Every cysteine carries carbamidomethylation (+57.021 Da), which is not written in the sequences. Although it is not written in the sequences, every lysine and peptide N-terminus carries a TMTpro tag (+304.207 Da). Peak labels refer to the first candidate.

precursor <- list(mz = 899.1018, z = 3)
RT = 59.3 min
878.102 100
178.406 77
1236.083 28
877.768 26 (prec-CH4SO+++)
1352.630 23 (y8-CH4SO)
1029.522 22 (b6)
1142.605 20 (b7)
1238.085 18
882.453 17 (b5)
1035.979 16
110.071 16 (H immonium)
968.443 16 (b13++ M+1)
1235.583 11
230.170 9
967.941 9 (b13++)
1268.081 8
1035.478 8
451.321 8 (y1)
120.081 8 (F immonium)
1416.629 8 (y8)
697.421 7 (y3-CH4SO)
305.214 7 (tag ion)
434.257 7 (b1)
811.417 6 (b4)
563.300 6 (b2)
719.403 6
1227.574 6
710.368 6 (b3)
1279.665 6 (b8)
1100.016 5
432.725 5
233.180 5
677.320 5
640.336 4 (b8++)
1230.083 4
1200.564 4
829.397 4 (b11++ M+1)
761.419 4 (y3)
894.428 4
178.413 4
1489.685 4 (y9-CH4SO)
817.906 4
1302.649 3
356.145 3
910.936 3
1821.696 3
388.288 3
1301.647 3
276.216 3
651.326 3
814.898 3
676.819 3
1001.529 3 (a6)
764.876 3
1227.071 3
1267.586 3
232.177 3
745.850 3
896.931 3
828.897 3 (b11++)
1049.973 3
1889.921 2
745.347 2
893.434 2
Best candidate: EEFTAFLHPEEYDYM[Oxidation]K, carrying a sodium ion in place of a proton (+21.982 Da) at an undetermined site
Est. probability: 90%
Protein's organism: Homo sapiens | Precursor neutral mass: 2694.284 Da

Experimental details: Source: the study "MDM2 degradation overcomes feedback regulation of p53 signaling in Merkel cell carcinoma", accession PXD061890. The sample comes from Homo sapiens. Enzyme used for proteolysis: trypsin. The instrument was Orbitrap Fusion Lumos, and the fragmentation method was HCD.